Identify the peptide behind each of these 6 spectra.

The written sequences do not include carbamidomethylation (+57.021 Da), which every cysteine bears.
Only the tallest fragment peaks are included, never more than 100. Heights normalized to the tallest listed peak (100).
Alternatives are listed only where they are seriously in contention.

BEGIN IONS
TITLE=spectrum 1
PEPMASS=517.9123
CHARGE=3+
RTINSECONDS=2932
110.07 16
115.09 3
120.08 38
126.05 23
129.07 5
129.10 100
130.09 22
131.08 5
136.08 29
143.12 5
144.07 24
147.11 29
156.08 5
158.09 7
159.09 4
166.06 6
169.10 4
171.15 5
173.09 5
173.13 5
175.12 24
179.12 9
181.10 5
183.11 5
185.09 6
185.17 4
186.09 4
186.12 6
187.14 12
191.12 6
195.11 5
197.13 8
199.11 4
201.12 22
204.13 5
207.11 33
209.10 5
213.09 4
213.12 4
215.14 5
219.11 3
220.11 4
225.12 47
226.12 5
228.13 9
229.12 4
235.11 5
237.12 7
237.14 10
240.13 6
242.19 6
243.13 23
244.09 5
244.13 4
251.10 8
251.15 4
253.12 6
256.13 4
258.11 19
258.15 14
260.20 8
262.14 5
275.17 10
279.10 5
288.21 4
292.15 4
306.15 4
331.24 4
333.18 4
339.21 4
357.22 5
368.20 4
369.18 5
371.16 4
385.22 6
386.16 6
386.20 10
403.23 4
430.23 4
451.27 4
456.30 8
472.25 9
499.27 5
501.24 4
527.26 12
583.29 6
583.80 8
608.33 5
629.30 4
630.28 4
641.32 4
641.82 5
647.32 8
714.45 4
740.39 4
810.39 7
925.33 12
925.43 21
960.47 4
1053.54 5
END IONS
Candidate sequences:
1. (ac)-EVDLKDYEDQQK - 90%
Assignments:
  129.10 y1-18
  136.08 imm Y
  147.11 y1
  144.07 a1
  243.13 a2
  130.09 y1-17
  258.15 y2-17
  527.26 y8^2+
  275.17 y2
  386.20 y3-17
  472.25 DLKD internal
  583.80 y9^2+
  647.32 y5
  385.22 y3-18
  386.16 b3
  253.12 b2-18
  641.82 y10^2+ iso1
  357.22 DLK internal
  641.32 y10^2+
  629.30 y5-18
  501.24 y4-17
  403.23 y3
  630.28 y5-17

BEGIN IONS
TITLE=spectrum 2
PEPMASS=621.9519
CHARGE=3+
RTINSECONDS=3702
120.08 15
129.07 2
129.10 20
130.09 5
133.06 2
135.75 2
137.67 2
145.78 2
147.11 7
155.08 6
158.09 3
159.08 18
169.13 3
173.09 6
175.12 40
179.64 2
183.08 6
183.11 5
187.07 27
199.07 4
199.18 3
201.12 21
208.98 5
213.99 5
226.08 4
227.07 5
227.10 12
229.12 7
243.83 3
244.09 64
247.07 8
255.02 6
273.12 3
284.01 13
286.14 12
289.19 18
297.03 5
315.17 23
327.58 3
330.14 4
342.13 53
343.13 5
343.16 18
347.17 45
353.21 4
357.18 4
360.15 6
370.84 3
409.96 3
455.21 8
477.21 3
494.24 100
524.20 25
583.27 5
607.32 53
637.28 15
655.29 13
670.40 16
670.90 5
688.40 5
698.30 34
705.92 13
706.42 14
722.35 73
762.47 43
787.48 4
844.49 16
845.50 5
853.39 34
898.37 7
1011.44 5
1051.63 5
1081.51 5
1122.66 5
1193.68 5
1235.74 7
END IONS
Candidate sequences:
1. EAPEDIQDLMDIFGDR - 99%
Assignments:
  494.24 y4
  722.35 y6
  244.09 QD internal
  607.32 y5
  342.13 PED internal
  347.17 y3
  175.12 y1
  853.39 y7
  698.30 PEDIQD internal
  524.20 b5-18
  201.12 DI-28 internal
  120.08 imm F
  637.28 b6-18
  655.29 b6
  227.10 PE internal
  247.07 MD internal
  455.21 PEDI internal
  898.37 b8
  229.12 DI internal
  173.09 a2
  183.08 b2-18
  583.27 PEDIQ internal
  357.18 DIQ internal
  330.14 y3-17
  477.21 y4-17
  273.12 y2-17
  158.09 y1-17

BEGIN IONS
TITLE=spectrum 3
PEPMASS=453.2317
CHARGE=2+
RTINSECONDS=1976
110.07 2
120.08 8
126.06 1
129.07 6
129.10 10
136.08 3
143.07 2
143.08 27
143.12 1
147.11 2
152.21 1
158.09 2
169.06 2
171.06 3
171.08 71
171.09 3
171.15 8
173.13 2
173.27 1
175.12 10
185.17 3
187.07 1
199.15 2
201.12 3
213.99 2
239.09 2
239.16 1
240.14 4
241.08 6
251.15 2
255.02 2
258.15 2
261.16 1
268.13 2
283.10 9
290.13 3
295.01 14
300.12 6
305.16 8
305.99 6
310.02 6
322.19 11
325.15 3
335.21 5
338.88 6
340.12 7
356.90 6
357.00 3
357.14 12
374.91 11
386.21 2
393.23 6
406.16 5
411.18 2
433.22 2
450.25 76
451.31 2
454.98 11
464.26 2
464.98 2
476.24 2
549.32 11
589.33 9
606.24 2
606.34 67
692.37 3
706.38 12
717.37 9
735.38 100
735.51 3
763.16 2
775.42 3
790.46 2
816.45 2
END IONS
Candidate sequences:
1. (ac)-QEGVGAFR - 99%
Assignments:
  735.38 y7
  450.25 y4
  171.08 b1
  606.34 y6
  143.08 a1
  357.14 b3
  322.19 y2
  549.32 y5
  175.12 y1
  717.37 y7-18
  283.10 b2-17
  120.08 imm F
  305.16 y2-17
  340.12 b3-17
  393.23 y3
  129.07 GA internal
  300.12 b2
  433.22 y4-17
  169.06 EG-18 internal
  158.09 y1-17
  187.07 EG internal

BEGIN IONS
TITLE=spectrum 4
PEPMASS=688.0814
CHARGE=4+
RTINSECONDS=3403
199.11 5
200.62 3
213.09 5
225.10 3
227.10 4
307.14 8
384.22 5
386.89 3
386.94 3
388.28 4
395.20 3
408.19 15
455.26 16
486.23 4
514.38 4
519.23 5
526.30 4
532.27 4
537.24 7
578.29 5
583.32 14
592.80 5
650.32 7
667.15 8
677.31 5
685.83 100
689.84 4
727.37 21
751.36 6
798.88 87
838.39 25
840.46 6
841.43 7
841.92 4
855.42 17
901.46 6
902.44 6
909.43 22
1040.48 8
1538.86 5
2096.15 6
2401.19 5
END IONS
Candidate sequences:
1. KRRPGEAEEMADPELMASTLETCK - 90%
Assignments:
  685.83 b12^2+
  798.88 b14^2+
  838.39 y7
  909.43 y8
  855.42 b15^2+
  408.19 y3
  1040.48 y9
  307.14 y2
  650.32 y5
  537.24 y4
  751.36 y6
  592.80 b10^2+
  677.31 b12-17^2+
  199.11 PE-28 internal
  519.23 y4-18
  213.09 DP internal
  227.10 PE internal

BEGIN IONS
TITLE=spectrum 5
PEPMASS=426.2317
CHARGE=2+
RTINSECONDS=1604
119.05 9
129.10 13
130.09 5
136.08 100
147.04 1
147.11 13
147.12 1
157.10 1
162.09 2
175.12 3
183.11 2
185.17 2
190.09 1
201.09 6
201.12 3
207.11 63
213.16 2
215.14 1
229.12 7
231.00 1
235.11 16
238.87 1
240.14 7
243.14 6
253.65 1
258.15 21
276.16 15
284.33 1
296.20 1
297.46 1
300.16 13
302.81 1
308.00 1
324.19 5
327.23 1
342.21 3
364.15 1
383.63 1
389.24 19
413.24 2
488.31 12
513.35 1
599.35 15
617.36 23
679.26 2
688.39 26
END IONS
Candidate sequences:
1. YAEVIEK - 99%
Assignments:
  136.08 imm Y
  207.11 a2
  688.39 y6
  617.36 y5
  258.15 y2-18
  389.24 y3
  235.11 b2
  276.16 y2
  599.35 y5-18
  300.16 AEV internal
  147.11 y1
  129.10 y1-18
  488.31 y4
  229.12 EV internal
  201.09 AE internal
  243.14 IE internal
  324.19 EVI-18 internal
  130.09 y1-17
  342.21 EVI internal
  201.12 EV-28 internal
  185.17 VI-28 internal
  213.16 VI internal
  413.24 AEVI internal
  364.15 b3
  215.14 IE-28 internal

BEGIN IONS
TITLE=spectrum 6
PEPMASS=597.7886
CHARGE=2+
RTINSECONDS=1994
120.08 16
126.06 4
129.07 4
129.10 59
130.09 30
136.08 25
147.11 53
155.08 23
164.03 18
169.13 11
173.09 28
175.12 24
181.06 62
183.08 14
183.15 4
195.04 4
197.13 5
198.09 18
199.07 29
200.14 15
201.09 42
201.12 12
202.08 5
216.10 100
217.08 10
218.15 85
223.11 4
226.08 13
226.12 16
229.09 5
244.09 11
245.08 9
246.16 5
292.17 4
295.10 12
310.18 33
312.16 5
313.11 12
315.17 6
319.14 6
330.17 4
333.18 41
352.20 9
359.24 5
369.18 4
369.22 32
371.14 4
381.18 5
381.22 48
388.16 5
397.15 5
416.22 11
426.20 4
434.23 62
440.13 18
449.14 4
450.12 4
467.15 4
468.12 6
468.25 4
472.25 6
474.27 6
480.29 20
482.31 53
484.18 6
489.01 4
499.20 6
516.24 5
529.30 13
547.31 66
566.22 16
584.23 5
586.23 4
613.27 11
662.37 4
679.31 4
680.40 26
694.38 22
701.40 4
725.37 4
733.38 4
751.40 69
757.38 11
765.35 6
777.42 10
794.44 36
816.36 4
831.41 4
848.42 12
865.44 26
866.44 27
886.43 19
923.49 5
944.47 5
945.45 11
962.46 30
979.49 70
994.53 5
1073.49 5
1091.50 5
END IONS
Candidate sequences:
1. SQNNGFLTDAK - 90%
Assignments:
  216.10 b2
  218.15 y2
  979.49 y9
  751.40 y7
  547.31 y5
  434.23 y4
  129.10 y1-18
  147.11 y1
  333.18 y3
  130.09 y1-17
  962.46 y9-17
  199.07 b2-17
  866.44 y8 iso1
  865.44 y8
  694.38 y6
  198.09 b2-18
  120.08 imm F
  200.14 y2-18
  529.30 y5-18
  201.12 y2-17
  313.11 b3-17
  848.42 y8-17
  416.22 y4-18
  217.08 TD internal
  315.17 y3-18
  319.14 NGF internal
  484.18 b5-17
  229.09 NN internal
  312.16 LTD-18 internal
  330.17 LTD internal

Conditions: The sample comes from Homo sapiens. Proteins were proteolysed with trypsin. These are HCD spectra.